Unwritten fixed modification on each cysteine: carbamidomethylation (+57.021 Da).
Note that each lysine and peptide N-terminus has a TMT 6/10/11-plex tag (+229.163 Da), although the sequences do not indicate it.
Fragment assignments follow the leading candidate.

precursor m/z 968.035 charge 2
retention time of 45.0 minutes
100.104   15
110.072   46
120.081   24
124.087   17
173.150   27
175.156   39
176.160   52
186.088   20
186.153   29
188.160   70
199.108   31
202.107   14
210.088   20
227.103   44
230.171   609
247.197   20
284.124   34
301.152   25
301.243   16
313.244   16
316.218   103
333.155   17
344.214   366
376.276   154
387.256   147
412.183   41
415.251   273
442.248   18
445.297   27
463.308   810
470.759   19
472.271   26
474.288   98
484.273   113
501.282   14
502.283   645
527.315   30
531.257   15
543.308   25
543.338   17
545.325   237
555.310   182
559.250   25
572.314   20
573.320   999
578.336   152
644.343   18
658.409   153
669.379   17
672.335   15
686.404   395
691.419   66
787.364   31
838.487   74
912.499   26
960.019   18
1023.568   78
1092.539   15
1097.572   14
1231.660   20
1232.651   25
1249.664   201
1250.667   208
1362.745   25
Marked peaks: 573.320 is b4, 463.308 is y2, 502.283 is b3, 230.171 is whole tag, 686.404 is b5, 344.214 is b1, 415.251 is b2, 545.325 is a4, 1250.667 is y9 13C, 1249.664 is y9, 555.310 is b4-H2O, 376.276 is y1, 658.409 is a5, 578.336 is y3, 387.256 is a2, 484.273 is b3-H2O, 316.218 is a1, 474.288 is a3, 1023.568 is y7, 838.487 is y5, 691.419 is y4, 227.103 is int. PE, 412.183 is int. PEGQ, 284.124 is int. PEG, 199.108 is int. PE-CO, 445.297 is y2-H2O, 912.499 is b7, 559.250 is int. PEGQF, 1362.745 is y10, 120.081 is immonium F, 186.088 is int. GQ, 1231.660 is y9-H2O, 669.379 is b5-NH3, 333.155 is int. GQF, 672.335 is int. PEGQFI, 1097.572 is b9
Best candidate: NASAIPEGQFIDSK, 0.99
Elemental formula: C80[13C]8H141N19[15N]2O27; Calculated monoisotopic mass: 1934.0515 Da; Explained intensity: 90%; Backbone bonds with an ion: 11 of 13; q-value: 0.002; Measured neutral mass: 1934.055 Da; Specificity: one end was not made by the enzyme

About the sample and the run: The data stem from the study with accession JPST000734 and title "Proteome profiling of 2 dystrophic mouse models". Sample: Mus musculus. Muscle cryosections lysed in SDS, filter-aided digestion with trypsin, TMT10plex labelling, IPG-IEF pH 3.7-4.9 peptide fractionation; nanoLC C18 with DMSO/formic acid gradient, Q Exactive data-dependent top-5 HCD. Recorded for this sample: strain: C57BL/6 background; material: tibialis anterior muscle; health: mixed: healthy and Duchenne muscular dystrophy models; multiplexed genotypes: wild type, mdx, mdx52 (3 mice each); fraction: IEF fraction 43. Cleavage enzyme: trypsin. The measurements used Q Exactive as the mass spectrometer and HCD for fragmentation.